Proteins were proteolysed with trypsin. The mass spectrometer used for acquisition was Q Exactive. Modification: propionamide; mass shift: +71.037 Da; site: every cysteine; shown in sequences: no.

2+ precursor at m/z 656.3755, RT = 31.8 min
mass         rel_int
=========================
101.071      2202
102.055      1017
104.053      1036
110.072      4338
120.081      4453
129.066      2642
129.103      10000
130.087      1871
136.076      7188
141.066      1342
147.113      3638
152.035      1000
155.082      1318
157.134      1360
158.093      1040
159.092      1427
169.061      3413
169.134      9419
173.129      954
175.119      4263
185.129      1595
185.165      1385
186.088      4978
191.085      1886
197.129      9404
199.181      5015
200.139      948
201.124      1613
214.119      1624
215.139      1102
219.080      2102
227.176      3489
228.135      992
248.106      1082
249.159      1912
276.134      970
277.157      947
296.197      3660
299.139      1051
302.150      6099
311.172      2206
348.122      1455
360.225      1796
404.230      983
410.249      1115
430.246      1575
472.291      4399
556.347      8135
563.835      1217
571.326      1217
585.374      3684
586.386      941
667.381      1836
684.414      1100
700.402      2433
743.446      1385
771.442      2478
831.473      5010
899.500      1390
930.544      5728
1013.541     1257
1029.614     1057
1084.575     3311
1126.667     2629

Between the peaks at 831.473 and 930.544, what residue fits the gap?
With a residue mass of 99.068, valine (V) matches the gap of 99.071.

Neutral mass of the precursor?
Neutral mass: 1310.736 Da; formula: (m/z − 1.00728) × 2.

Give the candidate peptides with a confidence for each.
GQPVVFQPVNVK [0.99]

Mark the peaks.
imm. Q: 101.071
imm. F: 120.081
y1-H2O: 129.103
y1-NH3: 130.087
y1: 147.113
a2: 158.093
b2-NH3: 169.061
b2: 186.088
int. PVV: 296.197
int. PVN: 311.172
y3: 360.225
y5: 556.347
y10++: 563.835
int. PVVFQ: 571.326
y6-NH3: 667.381
y7: 831.473
y8: 930.544
y9: 1029.614
y10: 1126.667

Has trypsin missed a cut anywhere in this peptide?
No.